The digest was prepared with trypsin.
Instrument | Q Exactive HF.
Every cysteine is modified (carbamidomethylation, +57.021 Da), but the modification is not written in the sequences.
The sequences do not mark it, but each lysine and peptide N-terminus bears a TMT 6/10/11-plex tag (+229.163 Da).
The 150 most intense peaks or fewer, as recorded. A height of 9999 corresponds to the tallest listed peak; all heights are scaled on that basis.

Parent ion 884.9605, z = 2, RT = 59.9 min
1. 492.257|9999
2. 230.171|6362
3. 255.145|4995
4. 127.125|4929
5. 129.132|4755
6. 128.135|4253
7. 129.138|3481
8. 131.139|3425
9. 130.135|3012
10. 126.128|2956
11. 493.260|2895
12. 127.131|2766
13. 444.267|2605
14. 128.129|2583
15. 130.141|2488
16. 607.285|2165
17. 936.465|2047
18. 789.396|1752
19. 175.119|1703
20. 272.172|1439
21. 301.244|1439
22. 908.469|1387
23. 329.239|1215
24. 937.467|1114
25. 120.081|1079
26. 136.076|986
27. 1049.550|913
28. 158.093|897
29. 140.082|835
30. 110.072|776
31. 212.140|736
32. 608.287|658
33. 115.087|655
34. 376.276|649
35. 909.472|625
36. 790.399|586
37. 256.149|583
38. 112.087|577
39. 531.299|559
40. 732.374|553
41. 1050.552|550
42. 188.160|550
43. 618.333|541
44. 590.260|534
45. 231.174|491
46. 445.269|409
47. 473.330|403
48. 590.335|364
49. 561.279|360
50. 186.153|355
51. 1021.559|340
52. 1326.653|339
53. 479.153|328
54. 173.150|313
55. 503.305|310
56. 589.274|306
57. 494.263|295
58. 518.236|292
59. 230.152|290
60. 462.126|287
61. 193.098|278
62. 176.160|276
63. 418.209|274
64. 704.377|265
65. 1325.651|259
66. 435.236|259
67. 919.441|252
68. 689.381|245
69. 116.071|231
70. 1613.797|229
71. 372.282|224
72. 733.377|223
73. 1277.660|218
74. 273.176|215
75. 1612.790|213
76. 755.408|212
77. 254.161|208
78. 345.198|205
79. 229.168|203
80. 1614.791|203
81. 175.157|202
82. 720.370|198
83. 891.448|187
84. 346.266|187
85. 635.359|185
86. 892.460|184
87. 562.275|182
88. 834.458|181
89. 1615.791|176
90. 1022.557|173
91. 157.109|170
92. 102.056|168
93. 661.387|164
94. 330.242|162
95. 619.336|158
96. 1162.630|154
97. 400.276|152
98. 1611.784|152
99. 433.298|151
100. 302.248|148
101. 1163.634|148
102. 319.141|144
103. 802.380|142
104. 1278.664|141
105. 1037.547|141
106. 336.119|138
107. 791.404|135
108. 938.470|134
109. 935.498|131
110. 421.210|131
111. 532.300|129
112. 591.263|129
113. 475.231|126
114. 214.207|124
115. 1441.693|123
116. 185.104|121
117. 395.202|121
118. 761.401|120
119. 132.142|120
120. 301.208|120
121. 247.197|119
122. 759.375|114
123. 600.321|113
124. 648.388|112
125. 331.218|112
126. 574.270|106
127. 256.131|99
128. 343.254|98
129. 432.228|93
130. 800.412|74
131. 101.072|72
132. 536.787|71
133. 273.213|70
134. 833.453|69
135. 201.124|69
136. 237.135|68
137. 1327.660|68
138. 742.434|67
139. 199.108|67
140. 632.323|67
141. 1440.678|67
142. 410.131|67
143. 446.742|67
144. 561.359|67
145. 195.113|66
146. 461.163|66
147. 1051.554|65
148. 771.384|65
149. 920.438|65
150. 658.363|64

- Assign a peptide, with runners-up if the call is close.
  VDSSNGFLIDGYPR
Probability: 99%

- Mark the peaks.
  112.087 [R-17 immonium], 120.081 [F immonium], 126.128 [reporter], 127.125 [reporter], 127.131 [reporter], 128.129 [reporter], 128.135 [reporter], 129.132 [reporter], 129.138 [reporter], 130.135 [reporter], 130.141 [reporter], 131.139 [reporter], 132.142 [reporter M+1], 136.076 [Y immonium], 157.109 [y1-18], 158.093 [y1-17], 175.119 [y1], 230.171 [whole tag], 231.174 [whole tag M+1], 254.161 [y2-18], 255.145 [y2-17], 256.149 [y2-17 M+1], 272.172 [y2], 273.176 [y2 M+1], 301.244 [a1], 302.248 [a1 M+1], 319.141 [internal NGF], 329.239 [b1], 330.242 [b1 M+1], 336.119 [internal DGY], 418.209 [y3-17], 432.228 [internal NGFL], 435.236 [y3], 444.267 [b2], 445.269 [b2 M+1], 475.231 [y4-17], 492.257 [y4], 493.260 [y4 M+1], 494.263 [y4 M+2], 503.305 [a3], 531.299 [b3], 532.300 [b3 M+1], 589.274 [y5-18], 590.260 [y5-17], 590.335 [a4], 591.263 [y5-17 M+1], 600.321 [b4-18], 607.285 [y5], 608.287 [y5 M+1], 618.333 [b4], 619.336 [b4 M+1], 704.377 [a5], 720.370 [y6], 732.374 [b5], 733.377 [b5 M+1], 761.401 [a6], 771.384 [b6-18], 789.396 [b6], 790.399 [b6 M+1], 791.404 [b6 M+2], 833.453 [y7], 908.469 [a7], 909.472 [a7 M+1], 919.441 [b7-17], 920.438 [b7-17 M+1], 936.465 [b7], 937.467 [b7 M+1], 938.470 [b7 M+2], 1021.559 [a8], 1022.557 [a8 M+1], 1037.547 [y9], 1049.550 [b8], 1050.552 [b8 M+1], 1051.554 [b8 M+2], 1162.630 [b9], 1163.634 [b9 M+1], 1277.660 [b10], 1278.664 [b10 M+1], 1325.651 [y12], 1326.653 [y12 M+1], 1327.660 [y12 M+2], 1440.678 [y13]